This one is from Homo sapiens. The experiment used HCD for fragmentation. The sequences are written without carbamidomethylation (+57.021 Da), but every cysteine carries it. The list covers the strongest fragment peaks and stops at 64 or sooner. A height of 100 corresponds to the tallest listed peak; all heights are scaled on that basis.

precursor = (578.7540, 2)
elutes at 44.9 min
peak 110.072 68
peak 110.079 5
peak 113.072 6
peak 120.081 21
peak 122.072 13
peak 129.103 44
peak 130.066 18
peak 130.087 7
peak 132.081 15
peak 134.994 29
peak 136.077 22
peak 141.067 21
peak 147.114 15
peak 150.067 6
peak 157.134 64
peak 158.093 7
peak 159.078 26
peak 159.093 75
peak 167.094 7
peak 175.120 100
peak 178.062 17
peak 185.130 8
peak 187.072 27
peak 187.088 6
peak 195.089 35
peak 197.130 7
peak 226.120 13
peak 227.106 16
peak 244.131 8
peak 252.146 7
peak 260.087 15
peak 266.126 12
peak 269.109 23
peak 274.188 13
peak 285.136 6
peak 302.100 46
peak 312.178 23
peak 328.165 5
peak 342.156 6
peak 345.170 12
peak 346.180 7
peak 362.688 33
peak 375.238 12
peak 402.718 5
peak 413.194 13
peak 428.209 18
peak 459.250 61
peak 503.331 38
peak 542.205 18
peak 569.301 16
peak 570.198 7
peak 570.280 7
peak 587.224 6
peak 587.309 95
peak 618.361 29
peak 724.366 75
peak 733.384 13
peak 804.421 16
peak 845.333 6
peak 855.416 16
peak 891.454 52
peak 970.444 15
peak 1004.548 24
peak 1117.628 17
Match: GEDMHQFHR (99%)
Formula: C48H69N17O15S; Monoisotopic mass: 1155.4880 Da; Error: +4.7 ppm; Intensity explained: 50%; Bond coverage: 7 of 8; Stretches of unproven order: G1-E2
Assigned peaks: 175.120 y1; 587.309 y4; 724.366 y5; 110.072 immonium H; 459.250 y3; 302.100 b3; 362.688 y5^2; 187.072 b2; 159.078 a2; 312.178 y2; 269.109 internal MH; 120.081 immonium F; 542.205 a5; 428.209 y6^2; 569.301 y4-H2O; 855.416 y6; 970.444 y7; 413.194 internal HQF; 266.126 internal HQ; 570.198 b5; 158.093 y1-NH3; 570.280 y4-NH3; 845.333 b7; 285.136 internal FH